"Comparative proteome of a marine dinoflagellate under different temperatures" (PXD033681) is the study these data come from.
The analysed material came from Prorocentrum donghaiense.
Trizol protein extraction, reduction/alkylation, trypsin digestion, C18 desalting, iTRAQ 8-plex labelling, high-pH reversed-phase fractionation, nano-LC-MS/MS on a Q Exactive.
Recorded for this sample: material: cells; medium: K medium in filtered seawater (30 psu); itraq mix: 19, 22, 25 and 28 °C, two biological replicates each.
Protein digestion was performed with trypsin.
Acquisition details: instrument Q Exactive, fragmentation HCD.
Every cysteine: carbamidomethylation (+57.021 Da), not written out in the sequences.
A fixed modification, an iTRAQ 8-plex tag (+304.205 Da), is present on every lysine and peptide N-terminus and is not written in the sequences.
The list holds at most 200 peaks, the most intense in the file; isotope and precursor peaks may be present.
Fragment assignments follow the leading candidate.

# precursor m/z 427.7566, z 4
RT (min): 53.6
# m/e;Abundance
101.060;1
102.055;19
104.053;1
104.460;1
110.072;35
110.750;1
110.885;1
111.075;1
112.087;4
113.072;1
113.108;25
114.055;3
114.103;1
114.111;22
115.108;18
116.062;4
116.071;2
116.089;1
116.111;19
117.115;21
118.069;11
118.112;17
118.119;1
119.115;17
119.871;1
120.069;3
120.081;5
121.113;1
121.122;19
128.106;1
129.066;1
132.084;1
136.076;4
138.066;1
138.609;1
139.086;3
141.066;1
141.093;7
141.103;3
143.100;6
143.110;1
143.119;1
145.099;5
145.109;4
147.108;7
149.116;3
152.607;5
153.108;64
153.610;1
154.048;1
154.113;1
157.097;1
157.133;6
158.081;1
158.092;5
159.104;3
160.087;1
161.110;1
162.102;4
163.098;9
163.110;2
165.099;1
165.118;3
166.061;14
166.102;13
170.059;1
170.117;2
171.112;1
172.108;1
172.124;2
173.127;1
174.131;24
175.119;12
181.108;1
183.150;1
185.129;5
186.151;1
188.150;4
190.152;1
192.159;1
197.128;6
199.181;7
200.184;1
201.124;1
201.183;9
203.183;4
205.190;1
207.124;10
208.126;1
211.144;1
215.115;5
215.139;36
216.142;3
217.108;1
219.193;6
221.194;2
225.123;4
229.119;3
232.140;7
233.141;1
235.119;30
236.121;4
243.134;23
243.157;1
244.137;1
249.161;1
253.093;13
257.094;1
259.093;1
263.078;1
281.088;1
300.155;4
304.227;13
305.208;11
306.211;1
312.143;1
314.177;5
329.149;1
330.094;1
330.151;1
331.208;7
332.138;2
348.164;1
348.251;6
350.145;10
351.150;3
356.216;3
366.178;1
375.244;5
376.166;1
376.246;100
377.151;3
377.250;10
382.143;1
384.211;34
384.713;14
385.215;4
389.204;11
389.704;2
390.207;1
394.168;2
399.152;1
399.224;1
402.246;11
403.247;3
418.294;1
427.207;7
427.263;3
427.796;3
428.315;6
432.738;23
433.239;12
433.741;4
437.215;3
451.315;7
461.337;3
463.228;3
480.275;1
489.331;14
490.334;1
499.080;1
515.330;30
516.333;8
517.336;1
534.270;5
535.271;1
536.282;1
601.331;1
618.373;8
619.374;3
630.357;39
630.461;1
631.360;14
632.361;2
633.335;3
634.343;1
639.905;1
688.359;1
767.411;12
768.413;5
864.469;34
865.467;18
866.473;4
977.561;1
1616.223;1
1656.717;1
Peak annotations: [(175.119, "y1 +R"), (232.140, "y2 +G"), (331.208, "y3 +V"), (402.246, "y4 +A"), (515.330, "y5 +L"), (630.357, "y6 +D"), (767.411, "y7 +H"), (384.211, "y7 2+"), (864.469, "y8 +P"), (432.738, "y8 2+"), (977.561, "y9 +L"), (376.246, "b1 +A"), (489.331, "b2 +I"), (618.373, "b3 +E"), (158.092, "y1-NH3"), (215.115, "y2-NH3"), (480.275, "y9-H2O 2+"), (348.251, "a1"), (461.337, "a2"), (143.119, "internal AV-CO"), (157.097, "internal VG"), (157.133, "internal LA-CO"), (171.112, "internal AV"), (183.150, "internal LP-CO"), (185.129, "internal LA"), (201.124, "internal DL-CO"), (207.124, "internal PH-CO"), (211.144, "internal LP"), (215.139, "internal IE-CO"), (225.123, "internal IE-H2O"), (229.119, "internal DL"), (235.119, "internal PH"), (243.134, "internal IE"), (253.093, "internal HD"), (300.155, "internal DLA"), (350.145, "internal PHD"), (356.216, "internal IEL"), (366.178, "internal HDL"), (399.224, "internal DLAV"), (437.215, "internal HDLA"), (463.228, "internal LPHD"), (534.270, "internal PHDLA"), (633.335, "internal PHDLAV"), (102.055, "Imm-E"), (110.072, "Imm-H"), (112.087, "Imm-R-NH3"), (113.108, "reporter"), (114.103, "reporter"), (114.111, "reporter"), (115.108, "reporter"), (116.111, "reporter"), (117.115, "reporter"), (118.112, "reporter"), (118.119, "reporter"), (119.115, "reporter"), (121.113, "reporter"), (121.122, "reporter"), (111.075, "Imm-H isotope"), (208.126, "internal PH-CO isotope"), (216.142, "internal IE-CO isotope"), (233.141, "y2 isotope"), (236.121, "internal PH isotope"), (244.137, "internal IE isotope"), (351.150, "internal PHD isotope"), (377.250, "b1 isotope"), (384.713, "y7 2+ isotope"), (385.215, "y7 2+ 2nd isotope"), (403.247, "y4 isotope"), (433.239, "y8 2+ isotope"), (433.741, "y8 2+ 2nd isotope"), (490.334, "b2 isotope"), (516.333, "y5 isotope"), (517.336, "y5 2nd isotope"), (535.271, "internal PHDLA isotope"), (619.374, "b3 isotope"), (631.360, "y6 isotope"), (632.361, "y6 2nd isotope"), (634.343, "internal PHDLAV isotope"), (768.413, "y7 isotope"), (865.467, "y8 isotope"), (866.473, "y8 2nd isotope")]
Possible peptides: {"AIELLPHDLAVGR": "99%"}
PTMs: only the fixed ones; Chemical formula: C70[13C]7H130N21[15N]O21; Calculated monoisotopic mass: 1706.9986 Da; Cleavages seen: 12 of 12; Precursor neutral mass: 1706.997 Da; Stretches of unproven order: none